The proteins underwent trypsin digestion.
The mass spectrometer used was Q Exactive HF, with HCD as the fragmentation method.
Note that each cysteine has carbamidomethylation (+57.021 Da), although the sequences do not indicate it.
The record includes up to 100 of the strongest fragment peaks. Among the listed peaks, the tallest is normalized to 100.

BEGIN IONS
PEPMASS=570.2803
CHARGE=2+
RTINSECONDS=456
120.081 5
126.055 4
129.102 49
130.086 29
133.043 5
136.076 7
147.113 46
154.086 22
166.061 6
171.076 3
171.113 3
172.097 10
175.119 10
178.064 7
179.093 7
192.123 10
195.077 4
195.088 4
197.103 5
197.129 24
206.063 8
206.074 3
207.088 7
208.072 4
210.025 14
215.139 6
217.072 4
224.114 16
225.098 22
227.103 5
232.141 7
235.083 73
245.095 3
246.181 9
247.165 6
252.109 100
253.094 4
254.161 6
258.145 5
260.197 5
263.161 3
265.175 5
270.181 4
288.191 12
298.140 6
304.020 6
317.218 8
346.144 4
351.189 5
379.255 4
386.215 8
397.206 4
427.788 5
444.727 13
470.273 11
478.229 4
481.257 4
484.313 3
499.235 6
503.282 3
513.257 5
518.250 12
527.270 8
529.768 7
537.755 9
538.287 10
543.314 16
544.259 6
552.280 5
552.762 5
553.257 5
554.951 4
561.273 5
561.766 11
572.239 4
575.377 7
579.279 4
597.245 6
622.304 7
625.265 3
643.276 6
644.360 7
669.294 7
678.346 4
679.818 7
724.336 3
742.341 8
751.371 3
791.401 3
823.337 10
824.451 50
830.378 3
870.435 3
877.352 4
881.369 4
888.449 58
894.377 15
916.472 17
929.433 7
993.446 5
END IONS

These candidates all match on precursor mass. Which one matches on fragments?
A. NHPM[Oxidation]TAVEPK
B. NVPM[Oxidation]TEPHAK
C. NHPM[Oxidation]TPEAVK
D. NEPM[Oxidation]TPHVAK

C, which is NHPM[Oxidation]TPEAVK. Count the b and y ions that match: 10 for A, 3 for B, 14 for C and 5 for D.

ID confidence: 99%
Explained peaks:
129.102,y1-H2O
130.086,y1-NH3
147.113,y1
171.113,internal AV
224.114,a2
227.103,internal PE
235.083,b2-NH3
245.095,internal PM[Oxidation]
246.181,y2
252.109,b2
298.140,internal PEA
317.218,y3
346.144,internal PM[Oxidation]T
397.206,internal PEAV
444.727,y8 2+
481.257,y9-CH4SO 2+
513.257,y9 2+
543.314,y5
561.273,parent-H2O 2+
561.766,parent-NH3 2+
572.239,internal PM[Oxidation]TPE
597.245,b5
643.276,internal PM[Oxidation]TPEA
644.360,y6
791.401,y7
823.337,b7
824.451,y8-CH4SO
830.378,b8-CH4SO
870.435,y8-H2O
877.352,b8-NH3
888.449,y8
894.377,b8
993.446,b9